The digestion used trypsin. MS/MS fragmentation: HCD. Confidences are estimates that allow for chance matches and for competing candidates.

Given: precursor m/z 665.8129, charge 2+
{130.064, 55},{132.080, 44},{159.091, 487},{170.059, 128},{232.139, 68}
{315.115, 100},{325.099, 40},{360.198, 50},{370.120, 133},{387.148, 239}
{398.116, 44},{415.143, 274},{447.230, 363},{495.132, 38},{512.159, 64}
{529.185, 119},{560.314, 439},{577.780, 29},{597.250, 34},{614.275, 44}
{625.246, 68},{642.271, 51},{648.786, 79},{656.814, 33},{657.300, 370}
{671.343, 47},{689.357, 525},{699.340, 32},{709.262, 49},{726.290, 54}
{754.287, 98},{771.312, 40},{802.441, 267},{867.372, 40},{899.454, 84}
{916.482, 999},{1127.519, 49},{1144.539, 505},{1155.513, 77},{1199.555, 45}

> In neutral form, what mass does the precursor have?
In daltons, 1329.611, from (m/z − 1.00728) × 2.

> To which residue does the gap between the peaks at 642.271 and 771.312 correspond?
Measured gap 129.041 versus residue mass 129.043: a match to glutamate (E).

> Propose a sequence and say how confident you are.
WC[+125.0477]NLEISQGR
Conf.: 0.99

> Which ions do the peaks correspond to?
[(159.091, "imm. W"), (232.139, "y2"), (360.198, "y3"), (387.148, "a2"), (415.143, "b2"), (447.230, "y4"), (512.159, "b3-NH3"), (529.185, "b3"), (560.314, "y5"), (614.275, "a4"), (625.246, "b4-NH3"), (642.271, "b4"), (657.300, "precursor-NH3++"), (671.343, "y6-H2O"), (689.357, "y6"), (754.287, "b5-NH3"), (771.312, "b5"), (802.441, "y7"), (867.372, "b6-NH3"), (899.454, "y8-NH3"), (916.482, "y8"), (1127.519, "y9-NH3"), (1144.539, "y9")]

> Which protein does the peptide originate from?
BY PROTMAP: gi|472587357|gb|EMS24856.1| phosphoglycerate mutase [Rhodosporidium toruloides NP11] gi|647401286|emb|CDR47414.1| RHTO0S14e03422g1_1 [Rhodosporidium toruloides] (FGENESH: predicted gene_2.641, A0A0K3CEI9, Rhodotorula toruloides), residues 193 to 202 (not unique: other genes encoding it, 1).

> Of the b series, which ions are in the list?
b2, b3, b4 and b5.

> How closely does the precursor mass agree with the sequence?
The error is -1.7 ppm, given a calculated m/z of 665.8141.

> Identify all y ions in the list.
y2, y3, y4, y5, y6, y7, y8 and y9.